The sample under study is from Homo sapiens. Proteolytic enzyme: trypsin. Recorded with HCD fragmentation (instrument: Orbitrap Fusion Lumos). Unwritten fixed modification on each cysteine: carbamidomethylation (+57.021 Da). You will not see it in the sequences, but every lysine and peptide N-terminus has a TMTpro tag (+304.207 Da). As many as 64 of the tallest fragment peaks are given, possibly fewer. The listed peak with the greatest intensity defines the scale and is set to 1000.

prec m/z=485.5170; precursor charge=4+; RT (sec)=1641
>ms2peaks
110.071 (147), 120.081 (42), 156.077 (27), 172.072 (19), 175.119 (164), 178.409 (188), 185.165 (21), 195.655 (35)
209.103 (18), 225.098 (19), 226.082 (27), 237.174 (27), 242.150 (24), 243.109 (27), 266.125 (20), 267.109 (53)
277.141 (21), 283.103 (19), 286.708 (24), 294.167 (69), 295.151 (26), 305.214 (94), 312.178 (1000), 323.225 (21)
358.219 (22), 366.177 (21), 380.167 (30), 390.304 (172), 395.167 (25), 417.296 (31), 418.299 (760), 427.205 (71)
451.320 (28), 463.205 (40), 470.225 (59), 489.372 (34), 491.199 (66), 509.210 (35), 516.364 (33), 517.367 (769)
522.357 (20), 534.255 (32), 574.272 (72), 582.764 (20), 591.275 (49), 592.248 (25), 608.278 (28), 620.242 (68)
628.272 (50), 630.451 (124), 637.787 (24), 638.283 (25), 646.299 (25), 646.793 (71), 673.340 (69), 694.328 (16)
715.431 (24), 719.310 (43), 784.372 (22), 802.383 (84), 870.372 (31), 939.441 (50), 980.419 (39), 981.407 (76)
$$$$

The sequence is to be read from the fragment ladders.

The precursor sits at m/z 485.5170 with charge 4+, so the neutral mass is 1938.039 Da.

y series | from C-terminus | start H2O + H+ (19.018):
y1 175.119: +156.101 = R
y2 312.178: +137.059 = H
y3 427.205: +115.027 = tentatively D
y4 574.272: +147.067 = F
y5 673.340: +99.068 = V
y6 802.383: +129.043 = E
y7 939.441: +137.058 = H
Final y -> MH+: 999.61 = unidentified residues

The b-ion series, read from the N-terminus, with a start of 1.007 (one proton):
b1 418.299: +417.292 = L/I with the terminal +304.21
b2 517.367: +99.068 = V
b3 630.451: +113.084 = L/I

Given the precursor mass, the b ion at 630.451 and the y ion at 939.441 break bonds that are 370.16 apart: unidentified residues

Sequence with mass gaps: LVL<370.16>HEVF<115.027>HR. Any L could be I.

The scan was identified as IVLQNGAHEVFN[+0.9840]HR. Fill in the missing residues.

370.16 = QNGA (calculated 370.160)
115.027 = N[+0.9840] (calculated 115.027)
Its calculated mass is 1938.040 Da, and the precursor gives 1938.039.

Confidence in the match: 0.99
Annotation: y1 at 175.119, y2 at 312.178, y3 at 427.205, y4 at 574.272, y5 at 673.340, y6 at 802.383, y7 at 939.441, y7++ at 470.225, y9++ at 534.255, y10++ at 591.275, b1 at 418.299, b2 at 517.367, b3 at 630.451, y2-H2O at 294.167, y2-NH3 at 295.151, y6-H2O at 784.372, y10-NH3++ at 582.764, y11-H2O++ at 646.299, y11-NH3++ at 646.793, a1 at 390.304, a2 at 489.372, NG internal at 172.072, AH internal at 209.103, LQ internal at 242.150, QN internal at 243.109, GAH internal at 266.125, HE internal at 267.109, HEV internal at 366.177, NGAH internal at 380.167, GAHE internal at 395.167, imm(H) at 110.071, imm(F) at 120.081, whole tag at 305.214